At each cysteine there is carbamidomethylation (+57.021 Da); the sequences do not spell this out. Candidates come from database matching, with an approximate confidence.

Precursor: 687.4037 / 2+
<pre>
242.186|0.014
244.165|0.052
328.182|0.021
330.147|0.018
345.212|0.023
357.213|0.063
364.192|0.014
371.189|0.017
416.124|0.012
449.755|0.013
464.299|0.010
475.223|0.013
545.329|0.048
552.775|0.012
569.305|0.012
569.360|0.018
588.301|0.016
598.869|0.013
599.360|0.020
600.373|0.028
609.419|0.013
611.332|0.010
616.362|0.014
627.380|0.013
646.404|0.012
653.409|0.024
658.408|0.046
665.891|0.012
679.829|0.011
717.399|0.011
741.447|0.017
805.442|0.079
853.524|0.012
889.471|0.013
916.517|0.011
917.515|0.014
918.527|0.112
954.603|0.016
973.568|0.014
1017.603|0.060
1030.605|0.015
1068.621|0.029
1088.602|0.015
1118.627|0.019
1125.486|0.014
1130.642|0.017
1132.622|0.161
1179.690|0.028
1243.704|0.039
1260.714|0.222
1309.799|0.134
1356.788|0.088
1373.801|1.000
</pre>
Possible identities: {"IKDVLM(ox)ISLTPK": "very high"}
PTMs: oxidation on M6
Calculated mass: 1372.8000 Da
Precursor mass error: -5.2 ppm
Matched intensity: 75%
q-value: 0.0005
Observed mass: 1372.793 Da
Specificity: one end was not made by the enzyme
Order not fixed by the main ion series: P11-K12
Peak assignments:
244.165 y2
345.212 y3
545.329 y5
658.408 y6
805.442 y7
918.527 y8
1017.603 y9
1132.622 y10
1260.714 y11
242.186 b2
357.213 b3
569.360 b5
916.517 b8
1130.642 b10
328.182 y3-NH3
741.447 y7-CH4SO
1068.621 y10-CH4SO
1243.704 y11-NH3
449.755 b8-H2O^2
1373.801 prec
475.223 int. DVLM(ox)

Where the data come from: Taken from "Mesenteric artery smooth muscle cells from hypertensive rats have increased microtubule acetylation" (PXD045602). Species: Rattus norvegicus. Sample details: material: mesenteric artery; extract: anti-acetylated tubulin immunoprecipitation, trypsin and Glu-C digest. The protease used was trypsin. The experiment used timsTOF Pro as its mass spectrometer. The peak lists were processed by MaxQuant, which moves fragments of known charge to their 1+ m/z.